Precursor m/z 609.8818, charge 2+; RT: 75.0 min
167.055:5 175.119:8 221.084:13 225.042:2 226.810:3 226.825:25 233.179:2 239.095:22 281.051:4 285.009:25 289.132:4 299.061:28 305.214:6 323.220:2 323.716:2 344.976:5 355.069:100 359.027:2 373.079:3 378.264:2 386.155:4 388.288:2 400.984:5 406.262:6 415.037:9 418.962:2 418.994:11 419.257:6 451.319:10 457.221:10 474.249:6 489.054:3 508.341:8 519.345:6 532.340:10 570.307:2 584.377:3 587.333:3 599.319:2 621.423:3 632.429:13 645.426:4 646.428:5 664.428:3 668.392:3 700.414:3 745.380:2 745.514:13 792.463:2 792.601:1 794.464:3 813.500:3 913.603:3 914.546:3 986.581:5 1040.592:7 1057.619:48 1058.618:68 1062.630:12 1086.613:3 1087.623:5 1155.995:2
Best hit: [TMTpro]-TILLPAMR
Assignment confidence: fairly confident
Modifications: a TMTpro tag on the N-terminus; Formula: C49[13C]7H100N12[15N]2O13S; Precursor mass error: -0.0 ppm; Share of listed intensity explained: 15%; Bond coverage: 6 of 7; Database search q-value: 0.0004; Neutral mass: 1217.749 Da; Residues the ladder does not order: P5-A6
Ion assignments:
167.055 5 ?
175.119 8 y1
221.084 13 ?
225.042 2 ?
226.810 3 ?
226.825 25 ?
233.179 2 ?
239.095 22 ?
281.051 4 ?
285.009 25 ?
289.132 4 y2-NH3
299.061 28 ?
305.214 6 whole tag
323.220 2 ?
323.716 2 ?
344.976 5 ?
355.069 100 ?
359.027 2 ?
373.079 3 ?
378.264 2 a1
386.155 4 ?
388.288 2 ?
400.984 5 ?
406.262 6 b1
415.037 9 ?
418.962 2 ?
418.994 11 ?
419.257 6 ?
451.319 10 ?
457.221 10 y4-NH3
474.249 6 y4
489.054 3 ?
508.341 8 ?
519.345 6 b2
532.340 10 ?
570.307 2 y5-NH3
584.377 3 ?
587.333 3 y5
599.319 2 ?
621.423 3 ?
632.429 13 b3
645.426 4 ?
646.428 5 ?
664.428 3 ?
668.392 3 ?
700.414 3 y6
745.380 2 ?
745.514 13 b4
792.463 2 ?
792.601 1 ?
794.464 3 ?
813.500 3 y7
913.603 3 b6
914.546 3 ?
986.581 5 ?
1040.592 7 ?
1057.619 48 ?
1058.618 68 ?
1062.630 12 ?
1086.613 3 ?
1087.623 5 ?
1155.995 2 ?

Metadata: The peptides result from digestion with trypsin. Acquisition instrument: Orbitrap Fusion Lumos.